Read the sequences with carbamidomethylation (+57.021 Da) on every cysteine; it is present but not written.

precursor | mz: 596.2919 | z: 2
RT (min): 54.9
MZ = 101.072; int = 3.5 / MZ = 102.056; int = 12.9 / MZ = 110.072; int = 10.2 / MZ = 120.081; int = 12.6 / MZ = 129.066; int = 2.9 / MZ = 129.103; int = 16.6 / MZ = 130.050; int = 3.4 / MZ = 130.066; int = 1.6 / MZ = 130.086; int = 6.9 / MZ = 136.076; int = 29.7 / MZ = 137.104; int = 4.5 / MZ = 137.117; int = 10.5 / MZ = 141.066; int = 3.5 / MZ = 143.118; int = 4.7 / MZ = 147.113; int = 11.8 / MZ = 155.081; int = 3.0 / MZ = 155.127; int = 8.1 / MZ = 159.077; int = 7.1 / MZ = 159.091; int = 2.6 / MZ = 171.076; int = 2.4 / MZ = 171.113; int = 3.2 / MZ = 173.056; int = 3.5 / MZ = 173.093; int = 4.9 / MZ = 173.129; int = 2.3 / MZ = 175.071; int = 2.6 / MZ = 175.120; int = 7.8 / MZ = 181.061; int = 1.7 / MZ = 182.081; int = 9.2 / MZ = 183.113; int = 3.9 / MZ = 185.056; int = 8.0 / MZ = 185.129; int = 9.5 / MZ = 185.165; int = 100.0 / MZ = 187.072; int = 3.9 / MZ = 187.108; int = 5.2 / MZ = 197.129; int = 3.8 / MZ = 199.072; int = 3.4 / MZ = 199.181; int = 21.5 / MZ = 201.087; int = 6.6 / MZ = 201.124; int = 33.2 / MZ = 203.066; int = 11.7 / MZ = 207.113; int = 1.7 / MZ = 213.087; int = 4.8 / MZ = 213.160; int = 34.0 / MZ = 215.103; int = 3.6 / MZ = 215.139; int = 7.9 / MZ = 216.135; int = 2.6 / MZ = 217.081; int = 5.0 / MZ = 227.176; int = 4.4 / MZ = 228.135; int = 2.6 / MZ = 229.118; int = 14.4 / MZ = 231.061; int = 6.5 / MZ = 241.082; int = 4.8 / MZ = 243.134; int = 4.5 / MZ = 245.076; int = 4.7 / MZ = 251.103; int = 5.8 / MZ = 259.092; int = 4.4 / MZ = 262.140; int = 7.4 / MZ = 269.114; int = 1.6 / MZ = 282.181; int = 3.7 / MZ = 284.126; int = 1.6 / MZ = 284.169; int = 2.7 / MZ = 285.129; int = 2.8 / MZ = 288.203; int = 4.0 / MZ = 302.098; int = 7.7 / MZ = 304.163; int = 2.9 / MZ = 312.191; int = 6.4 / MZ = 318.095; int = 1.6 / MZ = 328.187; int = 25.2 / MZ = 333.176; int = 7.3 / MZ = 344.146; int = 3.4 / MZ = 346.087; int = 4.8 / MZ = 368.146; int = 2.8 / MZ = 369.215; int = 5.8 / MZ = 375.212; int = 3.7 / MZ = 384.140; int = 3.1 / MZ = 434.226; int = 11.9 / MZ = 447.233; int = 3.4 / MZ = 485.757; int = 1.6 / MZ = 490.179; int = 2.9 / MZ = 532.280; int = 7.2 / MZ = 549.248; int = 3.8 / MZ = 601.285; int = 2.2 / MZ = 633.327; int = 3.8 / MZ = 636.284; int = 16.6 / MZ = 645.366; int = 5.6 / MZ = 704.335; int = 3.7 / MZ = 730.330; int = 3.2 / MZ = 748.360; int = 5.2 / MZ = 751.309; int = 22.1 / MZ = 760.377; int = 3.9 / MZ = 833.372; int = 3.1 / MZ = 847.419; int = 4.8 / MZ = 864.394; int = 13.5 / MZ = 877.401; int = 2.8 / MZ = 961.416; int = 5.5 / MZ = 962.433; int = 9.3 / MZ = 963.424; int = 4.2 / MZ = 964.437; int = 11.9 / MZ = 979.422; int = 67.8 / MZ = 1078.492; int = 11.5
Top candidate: IVDLDSDTADK
ID confidence: very strong, 99%
PTMs: none; Monoisotopic mass: 1190.5667 Da; Mass error: +2.2 ppm; Intensity explained: 56%; Bonds covered: 10 of 10; Protein: E3 ubiquitin-protein ligase TRIM47 (TRIM47, Q96LD4); Protein's organism: Homo sapiens; Measured neutral mass: 1190.569 Da
Peak annotations: 147.113 = y1, 262.140 = y2, 333.176 = y3, 434.226 = y4, 549.248 = y5, 636.284 = y6, 751.309 = y7, 864.394 = y8, 979.422 = y9, 1078.492 = y10, 213.160 = b2, 328.187 = b3, 129.103 = y1-H2O, 130.086 = y1-NH3, 961.416 = y9-H2O, 185.165 = a2, 155.081 = int TA-H2O, 159.077 = int AD-CO, 173.093 = int TA, 175.071 = int DS-CO, 185.056 = int DS-H2O, 187.072 = int AD, 187.108 = int VD-CO, 199.072 = int DT-H2O, 201.124 = int DL-CO, 203.066 = int DS, 215.103 = int VD, 217.081 = int DT, 229.118 = int DL, 318.095 = int DSD, 344.146 = int DLD

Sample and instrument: Source species: Homo sapiens. Conditions of this sample: material: formalin-fixed paraffin-embedded tumor tissue; clinical group: diffuse large B-cell lymphoma; mixed: patient tumor and super-SILAC cell line standard; extract: tryptic peptides, strong anion exchange fractionation. How were the ions fragmented? By HCD.